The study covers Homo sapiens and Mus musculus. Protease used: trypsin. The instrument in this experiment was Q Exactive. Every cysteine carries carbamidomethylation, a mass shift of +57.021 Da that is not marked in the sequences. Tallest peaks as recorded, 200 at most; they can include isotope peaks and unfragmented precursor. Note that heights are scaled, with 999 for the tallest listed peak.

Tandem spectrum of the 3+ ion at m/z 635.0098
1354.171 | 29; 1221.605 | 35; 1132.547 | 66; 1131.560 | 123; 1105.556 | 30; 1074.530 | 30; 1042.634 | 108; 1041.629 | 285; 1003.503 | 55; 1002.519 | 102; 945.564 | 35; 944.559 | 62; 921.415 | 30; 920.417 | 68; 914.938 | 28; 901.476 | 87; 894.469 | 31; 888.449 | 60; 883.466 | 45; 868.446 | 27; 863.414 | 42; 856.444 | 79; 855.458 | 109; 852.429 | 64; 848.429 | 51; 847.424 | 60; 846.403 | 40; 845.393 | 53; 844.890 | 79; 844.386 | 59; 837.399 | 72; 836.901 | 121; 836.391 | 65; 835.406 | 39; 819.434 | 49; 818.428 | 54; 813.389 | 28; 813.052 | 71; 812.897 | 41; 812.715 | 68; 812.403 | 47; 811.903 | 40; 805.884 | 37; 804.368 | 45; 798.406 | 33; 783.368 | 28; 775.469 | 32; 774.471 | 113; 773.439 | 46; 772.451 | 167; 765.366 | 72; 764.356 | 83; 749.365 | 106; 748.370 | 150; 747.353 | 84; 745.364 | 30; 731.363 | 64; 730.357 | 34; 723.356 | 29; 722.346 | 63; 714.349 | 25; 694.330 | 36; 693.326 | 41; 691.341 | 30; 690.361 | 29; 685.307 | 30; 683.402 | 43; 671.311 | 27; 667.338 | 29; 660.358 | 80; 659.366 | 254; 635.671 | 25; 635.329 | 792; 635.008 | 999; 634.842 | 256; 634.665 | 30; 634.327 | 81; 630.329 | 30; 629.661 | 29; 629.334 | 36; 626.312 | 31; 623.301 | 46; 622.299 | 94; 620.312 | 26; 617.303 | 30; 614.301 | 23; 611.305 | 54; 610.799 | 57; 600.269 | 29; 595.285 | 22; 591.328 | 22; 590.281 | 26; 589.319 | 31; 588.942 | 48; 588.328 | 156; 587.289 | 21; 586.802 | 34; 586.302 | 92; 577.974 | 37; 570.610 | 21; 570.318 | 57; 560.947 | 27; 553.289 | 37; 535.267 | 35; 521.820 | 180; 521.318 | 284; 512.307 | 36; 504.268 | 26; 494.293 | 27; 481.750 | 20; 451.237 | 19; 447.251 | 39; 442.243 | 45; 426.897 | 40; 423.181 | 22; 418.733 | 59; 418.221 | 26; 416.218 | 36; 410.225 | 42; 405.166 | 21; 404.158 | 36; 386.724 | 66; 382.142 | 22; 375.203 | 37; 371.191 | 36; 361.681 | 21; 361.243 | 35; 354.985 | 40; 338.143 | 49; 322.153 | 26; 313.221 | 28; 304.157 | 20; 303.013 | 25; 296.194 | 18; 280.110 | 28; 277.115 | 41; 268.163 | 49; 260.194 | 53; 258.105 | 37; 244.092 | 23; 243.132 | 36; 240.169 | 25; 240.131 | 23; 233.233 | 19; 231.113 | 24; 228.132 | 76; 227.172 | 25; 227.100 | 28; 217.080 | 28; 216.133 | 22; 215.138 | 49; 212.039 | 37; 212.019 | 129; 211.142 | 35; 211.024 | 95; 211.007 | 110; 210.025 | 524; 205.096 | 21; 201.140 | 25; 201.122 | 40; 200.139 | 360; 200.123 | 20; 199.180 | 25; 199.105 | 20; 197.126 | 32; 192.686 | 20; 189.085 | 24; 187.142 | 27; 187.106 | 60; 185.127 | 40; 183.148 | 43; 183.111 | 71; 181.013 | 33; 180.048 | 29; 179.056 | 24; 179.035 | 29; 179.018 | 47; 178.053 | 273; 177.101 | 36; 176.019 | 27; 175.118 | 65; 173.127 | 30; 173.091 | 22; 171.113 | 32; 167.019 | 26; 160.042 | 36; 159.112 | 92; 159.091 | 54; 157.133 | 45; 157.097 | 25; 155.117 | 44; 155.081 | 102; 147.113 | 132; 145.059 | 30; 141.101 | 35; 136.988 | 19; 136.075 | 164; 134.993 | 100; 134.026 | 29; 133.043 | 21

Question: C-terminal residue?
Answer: Lysine (K)

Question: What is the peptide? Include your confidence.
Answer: KALEQLN[Deamidated]GFELAGRPMK [near certain]

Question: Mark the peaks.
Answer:
  147.113 y1
  183.111 b2-17
  200.139 b2
  201.140 b2 13C
  296.194 b3-17
  313.221 b3
  371.191 internal LEQ
  375.203 y3
  386.724 y7^2
  442.243 y8-18^2
  553.289 y10^2
  570.318 b5
  588.328 y5
  610.799 y11^2
  611.305 y11^2 13C
  614.301 b11-17^2
  629.334 precursor-17^3
  635.008 precursor^3
  659.366 y6
  667.338 y12^2
  683.402 b6
  731.363 y13^2
  772.451 y7
  852.429 y15^2
  855.458 b8
  883.466 y8-18
  901.476 y8
  1002.519 b9
  1105.556 y10
  1131.560 b10

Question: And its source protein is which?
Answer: RNA-binding protein 39 (RBM39, Q14498, Homo sapiens), residues 306 to 322 (other genes whose proteins hold it: 1).

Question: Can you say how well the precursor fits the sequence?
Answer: The m/z should be 635.0084 in theory, so the error is +2.2 ppm.